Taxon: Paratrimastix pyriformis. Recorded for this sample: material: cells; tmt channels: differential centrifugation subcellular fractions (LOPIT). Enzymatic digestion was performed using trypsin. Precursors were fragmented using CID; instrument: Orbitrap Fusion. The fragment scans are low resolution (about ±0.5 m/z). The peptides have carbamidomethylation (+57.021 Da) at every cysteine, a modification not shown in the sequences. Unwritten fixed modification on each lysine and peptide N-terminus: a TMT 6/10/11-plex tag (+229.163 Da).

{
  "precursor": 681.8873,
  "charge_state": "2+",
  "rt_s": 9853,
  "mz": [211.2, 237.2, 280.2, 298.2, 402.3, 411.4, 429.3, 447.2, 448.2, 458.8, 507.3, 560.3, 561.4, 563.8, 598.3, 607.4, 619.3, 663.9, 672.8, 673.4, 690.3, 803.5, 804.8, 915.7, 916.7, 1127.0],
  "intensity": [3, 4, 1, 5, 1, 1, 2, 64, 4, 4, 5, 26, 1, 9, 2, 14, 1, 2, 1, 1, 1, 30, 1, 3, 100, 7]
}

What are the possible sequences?
FGANAILPISM (98%)

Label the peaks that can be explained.
237.2 y2, 429.3 y4-H2O, 447.2 y4, 448.2 y4 isotope, 560.3 y5, 561.4 y5 isotope, 619.3 b4, 690.3 b5, 803.5 b6, 916.7 b7

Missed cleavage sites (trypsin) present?
None were missed.

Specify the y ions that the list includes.
y2, y4 and y5.

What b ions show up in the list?
b4, b5, b6 and b7.

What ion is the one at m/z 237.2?
That's y2 at m/z 237.2, in other words the last 2 residues (SM), charge 1+.